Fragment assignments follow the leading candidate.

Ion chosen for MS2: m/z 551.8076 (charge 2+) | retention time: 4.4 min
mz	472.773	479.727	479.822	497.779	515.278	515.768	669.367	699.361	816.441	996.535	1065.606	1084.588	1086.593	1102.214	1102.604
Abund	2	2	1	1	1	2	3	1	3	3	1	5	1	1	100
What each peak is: 669.37 y6, 816.44 y7 +F, 472.77 y8^2+ +K, 699.36 b6, 515.28 y5-NH3, 1102.60 prec
Ranked matches:
* GTKFHQSIGK	highly likely
Elemental formula: C49H79N15O14; Error: +6.8 ppm; Cleavages seen: 4 of 9; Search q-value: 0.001; Protein's organism: Homo sapiens; Neutral mass: 1101.601 Da; Order not fixed by the main ion series: G1-T2, H5-Q6, S7-K10

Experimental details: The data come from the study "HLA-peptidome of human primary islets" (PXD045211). Derived from Homo sapiens. Sample conditions: material: pancreatic islets; clinical group: non-diabetic donor; treatment: none (untreated); extract: HLA class I-bound peptides (W6/32 immunoprecipitation). Measurement was carried out with no protease digestion. The measurements were made on timsTOF SCP.